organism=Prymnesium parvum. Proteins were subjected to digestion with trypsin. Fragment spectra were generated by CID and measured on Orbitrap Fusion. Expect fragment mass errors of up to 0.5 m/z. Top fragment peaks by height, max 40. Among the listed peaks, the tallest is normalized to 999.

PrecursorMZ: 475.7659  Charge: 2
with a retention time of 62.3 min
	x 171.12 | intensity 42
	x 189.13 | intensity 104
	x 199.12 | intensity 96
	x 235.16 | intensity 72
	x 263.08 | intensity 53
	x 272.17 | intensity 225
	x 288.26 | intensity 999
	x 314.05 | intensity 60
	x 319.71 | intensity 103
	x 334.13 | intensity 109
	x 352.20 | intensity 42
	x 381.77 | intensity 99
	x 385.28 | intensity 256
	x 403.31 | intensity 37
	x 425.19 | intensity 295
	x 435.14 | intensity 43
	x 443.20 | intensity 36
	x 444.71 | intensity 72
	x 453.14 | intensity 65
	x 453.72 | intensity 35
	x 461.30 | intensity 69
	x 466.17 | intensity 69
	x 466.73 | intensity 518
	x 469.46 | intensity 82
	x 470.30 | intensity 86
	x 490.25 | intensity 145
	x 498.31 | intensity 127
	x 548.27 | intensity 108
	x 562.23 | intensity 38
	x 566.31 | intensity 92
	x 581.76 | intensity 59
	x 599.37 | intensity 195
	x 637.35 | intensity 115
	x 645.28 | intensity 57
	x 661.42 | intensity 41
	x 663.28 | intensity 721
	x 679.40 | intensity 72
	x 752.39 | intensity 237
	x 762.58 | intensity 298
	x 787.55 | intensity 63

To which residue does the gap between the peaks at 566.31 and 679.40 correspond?
The gap amounts to 113.09; the matching residue is leucine or isoleucine (L/I) at residue mass 113.08.

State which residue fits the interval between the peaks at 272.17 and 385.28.
The observed gap, 113.11, agrees with the residue mass of leucine or isoleucine (L/I), 113.08.

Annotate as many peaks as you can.
171.12 b2-H2O+, 189.13 b2+, 272.17 y2+, 334.13 b3-H2O+, 352.20 b3+, 381.77 y6++, 385.28 y3+, 425.19 a4+ or y7++, 435.14 b4-H2O+, 453.14 b4+, 466.73 p-H2O++, 498.31 y4+, 548.27 b5-H2O+, 566.31 b5+, 599.37 y5+, 661.42 b6-H2O+, 679.40 b6+, 762.58 y6+

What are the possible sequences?
- TSYTLLPR (99%)

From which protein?
VPS10 domain-containing protein (AB1Y20_009167, A0AB34K329), residues 231 to 238.

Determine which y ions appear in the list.
y2, y3, y4, y5 and y6.

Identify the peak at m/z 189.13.
The peak at m/z 189.13 is assigned to b2+, which represents the first 2 residues (TS), charge 1+.